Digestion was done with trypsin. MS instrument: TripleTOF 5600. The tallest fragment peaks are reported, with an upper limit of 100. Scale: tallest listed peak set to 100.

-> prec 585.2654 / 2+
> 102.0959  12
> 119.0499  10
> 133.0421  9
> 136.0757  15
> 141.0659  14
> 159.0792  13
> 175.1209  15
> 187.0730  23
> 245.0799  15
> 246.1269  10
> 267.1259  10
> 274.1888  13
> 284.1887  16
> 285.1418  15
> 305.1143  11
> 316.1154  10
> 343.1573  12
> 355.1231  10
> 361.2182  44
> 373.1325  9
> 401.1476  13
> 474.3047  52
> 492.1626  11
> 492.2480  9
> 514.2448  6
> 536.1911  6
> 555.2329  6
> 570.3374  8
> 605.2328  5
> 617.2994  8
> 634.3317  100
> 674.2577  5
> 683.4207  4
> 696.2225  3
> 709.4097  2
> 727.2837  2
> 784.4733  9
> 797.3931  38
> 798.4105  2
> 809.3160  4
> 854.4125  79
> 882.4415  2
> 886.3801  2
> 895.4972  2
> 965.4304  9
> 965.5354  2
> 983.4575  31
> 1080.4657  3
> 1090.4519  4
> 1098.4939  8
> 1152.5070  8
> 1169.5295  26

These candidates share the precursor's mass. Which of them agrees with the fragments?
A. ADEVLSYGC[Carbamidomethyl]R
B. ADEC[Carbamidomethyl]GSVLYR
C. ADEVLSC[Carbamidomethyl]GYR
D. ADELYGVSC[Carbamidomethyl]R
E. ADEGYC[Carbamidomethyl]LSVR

E: ADEGYC[Carbamidomethyl]LSVR.

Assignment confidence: 99%
Assigned peaks: {"133.04": "imm. C(cam)", "136.08": "imm. Y", "159.08": "a2", "175.12": "y1", "187.07": "b2", "274.19": "y2", "316.12": "b3", "355.12": "b4-H2O", "361.22": "y3", "373.13": "b4", "474.30": "y4", "536.19": "b5", "617.30": "y5-NH3", "634.33": "y5", "696.22": "b6", "797.39": "y6", "809.32": "b7", "854.41": "y7", "983.46": "y8", "1080.47": "y9-H2O", "1098.49": "y9", "1169.53": "prec"}